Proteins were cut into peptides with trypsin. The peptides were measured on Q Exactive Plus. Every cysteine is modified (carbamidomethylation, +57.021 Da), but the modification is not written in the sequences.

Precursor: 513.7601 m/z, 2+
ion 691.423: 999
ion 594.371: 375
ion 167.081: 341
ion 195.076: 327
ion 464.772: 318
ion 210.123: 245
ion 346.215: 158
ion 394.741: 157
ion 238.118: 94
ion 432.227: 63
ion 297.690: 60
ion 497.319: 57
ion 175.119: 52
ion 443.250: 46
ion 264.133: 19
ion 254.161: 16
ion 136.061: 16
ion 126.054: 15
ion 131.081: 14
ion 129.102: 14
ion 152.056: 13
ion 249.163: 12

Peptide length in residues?
A total of 9 residues.

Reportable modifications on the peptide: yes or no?
Yes, this peptide carries phosphorylation on S2.

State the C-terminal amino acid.
Arginine, written R.

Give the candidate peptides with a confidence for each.
AS[Phospho]PPPPPKR
Posterior probability: 0.99

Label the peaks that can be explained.
175.119  y1
497.319  y4
249.163  y4++
594.371  y5
297.690  y5++
691.423  y6
346.215  y6++
394.741  y7++
238.118  b3-H3PO4
432.227  b5-H3PO4
464.772  precursor-H3PO4++

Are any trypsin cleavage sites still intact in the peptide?
No cut occurred after K8, so the count is 1.

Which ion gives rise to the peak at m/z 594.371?
m/z 594.371 represents y5, namely the last 5 residues (PPPKR), charge 1+.

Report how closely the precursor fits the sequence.
Calculated m/z 513.7602 implies an error of -0.3 ppm.